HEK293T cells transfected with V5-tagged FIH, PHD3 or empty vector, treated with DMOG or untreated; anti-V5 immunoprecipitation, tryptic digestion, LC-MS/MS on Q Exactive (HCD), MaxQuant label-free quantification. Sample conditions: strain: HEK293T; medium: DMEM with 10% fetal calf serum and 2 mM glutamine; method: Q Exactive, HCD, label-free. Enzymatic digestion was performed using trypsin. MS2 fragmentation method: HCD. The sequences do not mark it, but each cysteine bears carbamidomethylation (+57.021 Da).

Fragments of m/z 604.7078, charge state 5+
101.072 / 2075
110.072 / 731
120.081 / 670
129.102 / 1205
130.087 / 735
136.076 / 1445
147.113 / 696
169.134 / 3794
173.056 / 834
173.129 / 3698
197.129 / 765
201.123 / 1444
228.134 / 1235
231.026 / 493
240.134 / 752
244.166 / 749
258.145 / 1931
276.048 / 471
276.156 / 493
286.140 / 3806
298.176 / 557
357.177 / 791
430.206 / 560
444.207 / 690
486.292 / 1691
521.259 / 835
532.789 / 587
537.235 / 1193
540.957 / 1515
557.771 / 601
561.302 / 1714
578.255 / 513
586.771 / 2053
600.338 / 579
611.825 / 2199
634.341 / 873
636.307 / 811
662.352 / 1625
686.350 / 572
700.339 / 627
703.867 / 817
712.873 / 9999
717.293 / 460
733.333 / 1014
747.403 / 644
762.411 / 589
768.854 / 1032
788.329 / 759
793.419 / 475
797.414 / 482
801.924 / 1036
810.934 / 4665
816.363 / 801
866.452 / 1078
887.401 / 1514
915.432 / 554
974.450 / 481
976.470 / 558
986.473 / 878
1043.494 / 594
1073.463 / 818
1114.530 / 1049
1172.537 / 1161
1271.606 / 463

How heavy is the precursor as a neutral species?
3018.503 Da, the result of (m/z minus 1.00728) times 5.

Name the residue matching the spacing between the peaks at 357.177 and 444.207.
The gap is 87.030, which matches serine (S), residue mass 87.032.

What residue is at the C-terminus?
K (lysine).

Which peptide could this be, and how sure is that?
- DGLASYNHSQVVQPVTTTGPEHSKPLEK (secure)

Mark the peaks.
y1 = 147.11 | y2 = 276.16 | y4 = 486.29 | y9++ = 532.79 | y10++ = 561.30 | y11++ = 611.83 | y12++ = 662.35 | y13++ = 712.87 | y14++ = 762.41 | y15++ = 810.93 | y15+++ = 540.96 | b2 = 173.06 | b3 = 286.14 | b4 = 357.18 | b5 = 444.21 | b10 = 1073.46 | b10++ = 537.24 | b11 = 1172.54 | b11++ = 586.77 | b12 = 1271.61 | b12++ = 636.31 | b13++ = 700.34 | y1-H2O = 129.10 | y1-NH3 = 130.09 | y13-H2O++ = 703.87 | y15-H2O++ = 801.92 | y16-NH3++ = 866.45 | b11-NH3++ = 578.26 | a3 = 258.15 | internal PV-CO = 169.13 | internal VT-CO = 173.13 | internal PV = 197.13 | internal VT = 201.12 | internal QV = 228.13 | internal PVT = 298.18 | Q immonium = 101.07 | H immonium = 110.07 | Y immonium = 136.08

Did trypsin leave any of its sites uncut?
None.